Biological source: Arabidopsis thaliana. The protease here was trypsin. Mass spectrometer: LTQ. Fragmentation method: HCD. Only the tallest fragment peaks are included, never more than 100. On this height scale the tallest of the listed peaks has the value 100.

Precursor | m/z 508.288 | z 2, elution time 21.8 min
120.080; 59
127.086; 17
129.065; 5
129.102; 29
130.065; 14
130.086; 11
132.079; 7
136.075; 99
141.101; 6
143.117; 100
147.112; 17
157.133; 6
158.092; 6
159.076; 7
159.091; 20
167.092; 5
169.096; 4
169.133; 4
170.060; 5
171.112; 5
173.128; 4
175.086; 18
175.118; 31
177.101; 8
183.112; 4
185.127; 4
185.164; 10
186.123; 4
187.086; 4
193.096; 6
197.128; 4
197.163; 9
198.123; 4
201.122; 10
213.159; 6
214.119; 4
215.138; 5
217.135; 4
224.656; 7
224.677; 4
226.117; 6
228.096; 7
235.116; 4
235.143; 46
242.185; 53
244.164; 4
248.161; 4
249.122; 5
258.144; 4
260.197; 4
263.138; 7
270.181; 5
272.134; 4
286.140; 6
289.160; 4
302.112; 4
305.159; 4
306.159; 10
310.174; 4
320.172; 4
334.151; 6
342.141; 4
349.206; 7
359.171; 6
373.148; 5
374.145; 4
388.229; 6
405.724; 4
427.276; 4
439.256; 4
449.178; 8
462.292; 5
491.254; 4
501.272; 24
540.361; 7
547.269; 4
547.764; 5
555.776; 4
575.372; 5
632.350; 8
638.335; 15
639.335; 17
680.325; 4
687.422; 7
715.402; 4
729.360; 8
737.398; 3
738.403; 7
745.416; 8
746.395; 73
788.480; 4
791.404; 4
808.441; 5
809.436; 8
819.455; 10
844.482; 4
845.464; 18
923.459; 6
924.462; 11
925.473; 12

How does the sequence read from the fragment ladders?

Precursor m/z 508.288, charge 2+, neutral mass 1014.561 Da.

Take water plus a proton (19.018) as the start and read the y series from the C-terminus:
y1 175.118: +156.100 = R
y2 289.160: +114.042 = N
y3 388.229: +99.069 = V
y5 632.350: +244.121 = maybe F + P, or L/I + M; order not shown
y6 746.395: +114.045 = N
y7 845.464: +99.069 = V
From the final y ion to the full peptide (MH+): 170.10 = L/I with the terminal +57.02

Starting from a proton (1.007), the b series reads from the N-terminus:
b1 171.112: +170.105 = L/I with the terminal +57.02
b2 270.181: +99.069 = V

From these steps alone: [+57.0215]-LVN<244.121>VNR. Read L as L or I.

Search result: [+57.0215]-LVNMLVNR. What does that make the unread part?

Gap 244.121 -> ML (244.125)
Peptide mass: 1014.564 Da (calculated).

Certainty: 85%
Fragment annotation:
- a1, 143.117
- y1-NH3, 158.092
- b1, 171.112
- y1, 175.118
- a2, 242.185
- b2, 270.181
- y2-NH3, 272.134
- y2, 289.160
- int NML, 359.171
- y3, 388.229
- y5, 632.350
- y6, 746.395
- y7, 845.464